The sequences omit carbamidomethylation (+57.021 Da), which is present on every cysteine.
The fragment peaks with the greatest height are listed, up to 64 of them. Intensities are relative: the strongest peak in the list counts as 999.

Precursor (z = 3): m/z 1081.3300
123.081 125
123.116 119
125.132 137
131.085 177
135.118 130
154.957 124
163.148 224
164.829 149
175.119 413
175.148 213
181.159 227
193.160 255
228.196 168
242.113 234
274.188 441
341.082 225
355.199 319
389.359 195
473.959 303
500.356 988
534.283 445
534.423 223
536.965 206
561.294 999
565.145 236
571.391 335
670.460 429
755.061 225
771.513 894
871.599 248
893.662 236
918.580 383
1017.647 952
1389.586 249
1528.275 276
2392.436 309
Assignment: ALQAHVLGGTLTVAVGGVLVAALLVFTVALLVR
How sure: probable
Modified residues: none
Calculated monoisotopic mass: 3240.9690 Da
Precursor mass error: -0.2 ppm
Intensity explained: 41%
Backbone bonds with an ion: 8 of 32
Source protein: Leucine-rich repeat and fibronectin type-III domain-containing protein 4 (LRFN4, Q6PJG9)
Precursor neutral mass: 3240.968 Da
Peak identities:
y1: 175.119
y2: 274.188
y4: 500.356
y5: 571.391
y6: 670.460
y7: 771.513
y8: 918.580
y9: 1017.647

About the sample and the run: Origin (species): Homo sapiens. Fragmentation = HCD.